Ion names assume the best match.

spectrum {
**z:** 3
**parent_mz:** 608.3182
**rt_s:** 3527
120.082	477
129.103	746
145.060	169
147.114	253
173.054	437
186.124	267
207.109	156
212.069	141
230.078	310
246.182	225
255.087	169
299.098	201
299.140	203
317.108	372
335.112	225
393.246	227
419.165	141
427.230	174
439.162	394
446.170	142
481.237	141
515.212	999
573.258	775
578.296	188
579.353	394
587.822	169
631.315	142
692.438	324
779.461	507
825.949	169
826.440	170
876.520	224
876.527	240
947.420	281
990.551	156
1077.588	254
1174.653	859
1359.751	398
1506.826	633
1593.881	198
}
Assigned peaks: 147.114 y1 +K, 246.182 y2 +V, 393.246 y3 +F, 579.353 y5 +SV, 692.438 y6 +L, 779.461 y7 +S, 876.520 y8 +P, 990.551 y10 +GG, 1077.588 y11 +S, 1174.653 y12 +P, 587.822 y12++, 1359.751 y14 +GK, 1506.826 y15 +F, 1593.881 y16 +S, 825.949 y17++ +G, 173.054 b2 +DG, 230.078 b3 +G, 317.108 b4 +S, 947.420 b11, 129.103 y1-H2O, 212.069 b3-H2O, 299.098 b4-H2O, 446.170 b5-H2O, 145.060 a2, 186.124 GK internal, 120.082 imm F
Candidate sequences:
1. DGGSFGKPSGGPSLSVFVK, probability 99%
PTMs: none
Formula: C82H127N21O26
Monoisotopic mass: 1821.9261 Da
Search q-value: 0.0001
Neutral mass: 1821.933 Da
Order taken from the database: D1-G2, G6-K7, S15-V16

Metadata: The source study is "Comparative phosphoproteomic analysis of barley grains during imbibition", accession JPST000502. Experimental condition: organism: Hordeum vulgare; strain: Golden Promise; material: embryo; extract: phosphopeptide enrichment (HAMMOC, titania). Protein digestion was performed with trypsin. Run on TripleTOF 5600.